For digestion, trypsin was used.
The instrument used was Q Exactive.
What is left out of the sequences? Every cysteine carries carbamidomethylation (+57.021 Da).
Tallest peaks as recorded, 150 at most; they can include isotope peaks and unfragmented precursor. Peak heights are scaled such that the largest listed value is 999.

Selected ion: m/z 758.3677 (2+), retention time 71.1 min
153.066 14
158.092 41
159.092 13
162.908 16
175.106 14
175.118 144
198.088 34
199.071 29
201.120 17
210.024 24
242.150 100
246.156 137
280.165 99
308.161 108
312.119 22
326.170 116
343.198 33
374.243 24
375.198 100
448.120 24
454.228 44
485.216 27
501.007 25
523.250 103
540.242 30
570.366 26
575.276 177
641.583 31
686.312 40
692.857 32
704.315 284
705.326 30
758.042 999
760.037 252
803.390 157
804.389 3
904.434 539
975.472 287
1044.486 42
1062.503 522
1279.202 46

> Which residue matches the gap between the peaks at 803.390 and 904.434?
Observed 101.044, residue mass 101.048, matched to threonine (T).

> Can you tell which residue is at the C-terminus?
Arginine (R)

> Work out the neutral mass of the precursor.
1514.721 Da, i.e. (m/z − 1.00728) × 2.

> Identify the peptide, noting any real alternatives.
[Gln->pyro-Glu]-QTLQSATVEAEEAR
Chance of being right: 0.99
Runners-up: nothing close

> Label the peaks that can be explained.
ion	m/z
y1-NH3+	158.092
y1+	175.118
internal LQ	242.150
y2+	246.156
b3-H2O+	308.161
b3+	326.170
internal TLQ	343.198
y3+	375.198
b4+	454.228
b5-H2O+	523.250
y5+	575.276
y6-H2O+	686.312
y6+	704.315
y7+	803.390
y7+ 13C	804.389
y8+	904.434
y9+	975.472
y10-H2O+	1044.486
y10+	1062.503

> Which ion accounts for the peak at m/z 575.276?
For m/z 575.276, the assignment is y5+: the last 5 residues (AEEAR), charge 1+.

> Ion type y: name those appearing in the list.
y1, y2, y3, y5, y6, y7, y8, y9 and y10.